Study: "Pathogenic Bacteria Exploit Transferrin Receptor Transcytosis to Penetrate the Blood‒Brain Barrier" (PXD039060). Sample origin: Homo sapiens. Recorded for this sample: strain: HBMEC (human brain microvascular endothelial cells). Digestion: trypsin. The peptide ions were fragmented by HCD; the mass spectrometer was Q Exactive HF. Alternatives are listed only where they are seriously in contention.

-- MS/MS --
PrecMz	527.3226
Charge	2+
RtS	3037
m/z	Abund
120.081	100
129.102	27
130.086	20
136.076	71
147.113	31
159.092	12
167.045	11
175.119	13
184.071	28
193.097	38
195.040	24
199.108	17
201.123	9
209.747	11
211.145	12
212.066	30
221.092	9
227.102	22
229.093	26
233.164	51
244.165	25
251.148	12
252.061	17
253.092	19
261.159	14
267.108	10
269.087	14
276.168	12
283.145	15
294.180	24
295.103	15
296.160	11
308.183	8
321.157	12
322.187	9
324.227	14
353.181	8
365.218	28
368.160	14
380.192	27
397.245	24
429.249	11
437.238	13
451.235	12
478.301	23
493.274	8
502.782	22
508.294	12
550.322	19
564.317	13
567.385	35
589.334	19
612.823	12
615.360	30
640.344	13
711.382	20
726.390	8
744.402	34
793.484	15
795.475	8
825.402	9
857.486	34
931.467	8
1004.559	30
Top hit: LFPEPLLPK
Confidence: highly likely
Molecular formula: C53H84N10O12 | Mass error: +3.4 ppm | Share of listed intensity explained: 30% | Cleavages seen: 4 of 8 | Protein match: [F-actin]-monooxygenase MICAL3 (MICAL3, Q7RTP6) | Precursor neutral mass: 1052.631 Da | Order not fixed by the main ion series: L1-F2, P3-E4, P5-L7
Annotation:
- 120.081: imm(F)
- 129.102: y1-H2O
- 130.086: y1-NH3
- 147.113: y1
- 233.164: a2
- 244.165: y2
- 261.159: b2
- 324.227: int(PLL)
- 397.245: y7++
- 437.238: int(PEPL)
- 550.322: int(PEPLL)
- 567.385: y5
- 793.484: y7
Apparently also in the isolation window: NNGAGYFLEHLAFK [z=3] - b2 229.093, y2 294.180, y3 365.218, y4 478.301, y5 615.360, y6 744.402, y7 857.486, y8 1004.559